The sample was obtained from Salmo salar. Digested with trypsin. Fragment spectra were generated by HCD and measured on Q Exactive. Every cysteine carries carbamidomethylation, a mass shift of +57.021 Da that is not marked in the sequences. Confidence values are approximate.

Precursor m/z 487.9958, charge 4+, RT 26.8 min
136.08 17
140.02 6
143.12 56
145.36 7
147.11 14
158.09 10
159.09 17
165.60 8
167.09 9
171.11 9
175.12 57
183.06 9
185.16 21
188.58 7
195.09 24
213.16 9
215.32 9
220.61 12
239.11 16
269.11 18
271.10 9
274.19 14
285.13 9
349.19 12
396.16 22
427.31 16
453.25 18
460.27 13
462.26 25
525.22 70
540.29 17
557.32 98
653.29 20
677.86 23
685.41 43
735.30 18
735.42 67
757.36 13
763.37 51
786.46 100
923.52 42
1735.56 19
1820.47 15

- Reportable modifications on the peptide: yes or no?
  No, none.

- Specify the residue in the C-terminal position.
  R, arginine.

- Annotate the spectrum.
  175.12: y1 +R
274.19: y2 +V
460.27: y3 +W
557.32: y4 +P
685.41: y5 +K
786.46: y6 +T
923.52: y7 +H
462.26: y7²⁺
195.09: b2 +HG
525.22: b5 +SWG
653.29: b7 +AG
158.09: y1-NH3
540.29: y4-NH3
453.25: y7-H2O²⁺
167.09: a2
143.12: int. GL-CO
171.11: int. GL
239.11: int. HT
269.11: int. MH
159.09: immonium W

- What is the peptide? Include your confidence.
  HGSWGAGLEMHTKPWVR (almost certain, 99%)

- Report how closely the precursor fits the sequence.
  The theoretical value, m/z 487.9954, yields a relative error of +0.8 ppm.